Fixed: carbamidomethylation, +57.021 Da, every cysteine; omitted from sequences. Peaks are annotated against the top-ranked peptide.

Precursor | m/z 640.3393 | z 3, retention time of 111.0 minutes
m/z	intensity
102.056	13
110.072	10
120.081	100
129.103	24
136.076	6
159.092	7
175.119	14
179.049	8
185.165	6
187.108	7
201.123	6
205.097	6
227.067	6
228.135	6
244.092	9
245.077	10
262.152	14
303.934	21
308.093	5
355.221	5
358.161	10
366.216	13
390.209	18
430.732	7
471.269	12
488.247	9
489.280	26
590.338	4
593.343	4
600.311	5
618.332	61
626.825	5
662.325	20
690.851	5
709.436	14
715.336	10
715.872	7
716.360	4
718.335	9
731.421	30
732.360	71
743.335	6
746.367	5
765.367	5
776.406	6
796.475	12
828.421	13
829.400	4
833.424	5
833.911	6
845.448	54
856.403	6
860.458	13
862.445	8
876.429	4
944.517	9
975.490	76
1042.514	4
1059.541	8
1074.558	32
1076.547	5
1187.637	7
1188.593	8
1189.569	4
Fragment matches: immonium E at 102.056 | immonium F at 120.081 | y1 at 175.119 | int(VT) at 201.123 | int(ED-H2O) at 227.067 | int(LN) at 228.135 | int(NE) at 244.092 | int(ED) at 245.077 | y2 at 262.152 | int(LED) at 358.161 | b7 2+ at 366.216 | y3 at 390.209 | b8 2+ at 430.732 | b5 at 471.269 | b9 2+ at 488.247 | y4 at 489.280 | a6 at 590.338 | y5-H2O at 600.311 | b6 at 618.332 | y6-NH3 at 715.336 | b13 2+ at 715.872 | y12-NH3 2+ at 716.360 | b7 at 731.421 | y6 at 732.360 | y7-NH3 at 828.421 | y7 at 845.448 | b8 at 860.458 | y8 at 944.517 | b9 at 975.490 | y9-NH3 at 1042.514 | y9 at 1059.541 | b10 at 1074.558 | b11 at 1187.637 | y10 at 1188.593
Peptide call: RGGVTFLEDVLNEVQSR 99%
PTMs: none
Molecular formula: C82H135N25O28
Theoretical neutral mass: 1917.9908 Da
Precursor mass error: +2.7 ppm
Share of listed intensity explained: 74%
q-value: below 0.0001
Taxon: Mus musculus
Observed mass: 1917.996 Da

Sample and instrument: The sample was sourced from Mus musculus. Experimental condition: genotype: wild type; health: healthy. The peptides result from digestion with trypsin. Measured on Q Exactive HF-X (HCD).